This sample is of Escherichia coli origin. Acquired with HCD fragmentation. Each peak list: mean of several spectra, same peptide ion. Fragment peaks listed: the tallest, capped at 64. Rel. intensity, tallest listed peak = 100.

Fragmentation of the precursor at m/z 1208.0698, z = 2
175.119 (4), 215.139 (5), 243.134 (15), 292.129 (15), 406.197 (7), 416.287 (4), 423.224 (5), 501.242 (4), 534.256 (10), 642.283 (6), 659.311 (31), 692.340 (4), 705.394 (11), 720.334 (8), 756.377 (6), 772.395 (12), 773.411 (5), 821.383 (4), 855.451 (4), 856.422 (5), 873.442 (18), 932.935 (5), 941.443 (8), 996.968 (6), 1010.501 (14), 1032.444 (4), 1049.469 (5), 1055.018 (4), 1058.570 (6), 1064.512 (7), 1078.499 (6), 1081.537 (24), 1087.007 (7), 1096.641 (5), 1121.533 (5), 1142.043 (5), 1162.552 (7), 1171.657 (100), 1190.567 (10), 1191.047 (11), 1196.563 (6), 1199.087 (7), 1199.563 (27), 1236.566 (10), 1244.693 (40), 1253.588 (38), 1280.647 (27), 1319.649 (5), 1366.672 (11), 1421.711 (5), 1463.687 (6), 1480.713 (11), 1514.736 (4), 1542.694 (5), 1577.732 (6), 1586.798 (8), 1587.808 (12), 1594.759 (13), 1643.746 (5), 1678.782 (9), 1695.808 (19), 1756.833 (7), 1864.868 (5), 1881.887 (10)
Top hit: LEYQWTNNIGDAHTIGTRPDN [near certain, 99%]
Chemical formula: C104H155N31O36; Protein: Outer membrane protein A (ompA, P0A910); Location: 160-180; Order taken from the database: L1-E2, G16-T17, R18-D20
Matched peaks:
175.119 4 ?
215.139 5 a_2
243.134 15 b_2
292.129 15 internal-YQ
406.197 7 b_3
416.287 4 ?
423.224 5 ?
501.242 4 y_4
534.256 10 b_4
642.283 6 y_6-NH3
659.311 31 y_6
692.340 4 a_5
705.394 11 ?
720.334 8 b_5
756.377 6 ?
772.395 12 y_7
773.411 5 y_7 13C
821.383 4 b_6
855.451 4 ?
856.422 5 y_8-NH3
873.442 18 y_8
932.935 5 y_17-NH3²⁺
941.443 8 y_17²⁺
996.968 6 y_18-NH3²⁺
1010.501 14 y_9
1032.444 4 b_8-NH3
1049.469 5 b_8
1055.018 4 ?
1058.570 6 ?
1064.512 7 y_10-NH3
1078.499 6 y_19-NH3²⁺
1081.537 24 y_10
1087.007 7 y_19²⁺
1096.641 5 ?
1121.533 5 ?
1142.043 5 b_20²⁺
1162.552 7 b_9
1171.657 100 ?
1190.567 10 ?
1191.047 11 ?
1196.563 6 y_11
1199.087 7 ?
1199.563 27 precursor-NH3²⁺
1236.566 10 y_12-NH3
1244.693 40 ?
1253.588 38 y_12
1280.647 27 ?
1319.649 5 ?
1366.672 11 y_13
1421.711 5 ?
1463.687 6 y_14-NH3
1480.713 11 y_14
1514.736 4 ?
1542.694 5 b_13
1577.732 6 y_15-NH3
1586.798 8 ?
1587.808 12 ?
1594.759 13 y_15
1643.746 5 b_14
1678.782 9 y_16-NH3
1695.808 19 y_16
1756.833 7 b_15
1864.868 5 y_17-NH3
1881.887 10 y_17